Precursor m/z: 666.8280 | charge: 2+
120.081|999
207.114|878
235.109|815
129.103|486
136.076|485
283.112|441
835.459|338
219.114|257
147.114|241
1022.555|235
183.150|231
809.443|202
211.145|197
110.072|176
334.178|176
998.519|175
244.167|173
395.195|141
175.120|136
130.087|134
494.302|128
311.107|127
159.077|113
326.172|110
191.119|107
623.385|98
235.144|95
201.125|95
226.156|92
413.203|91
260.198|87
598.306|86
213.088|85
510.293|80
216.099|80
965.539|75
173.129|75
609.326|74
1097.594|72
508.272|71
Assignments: 120.081 immonium F; 129.103 y1-H2O; 136.076 immonium Y; 283.112 a2; 147.114 y1; 1022.555 y10; 809.443 y7; 130.087 y1-NH3; 494.302 y4; 311.107 b2; 260.198 y2; 965.539 y9; 609.326 y5
Possible sequences:
#1 M[Oxidation]YGGVSLDSFLK - high, 99%
Molecular formula: C60H93N13O19S | Theoretical neutral mass: 1331.6431 Da | Matched intensity: 42% | Bonds covered: 7 of 11 | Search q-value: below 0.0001 | Precursor neutral mass: 1331.641 Da | Residues the ladder does not order: M1-Y2, G4-V5, S6-L7, S9-F10

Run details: Digested with trypsin. Fragmentation was carried out by HCD.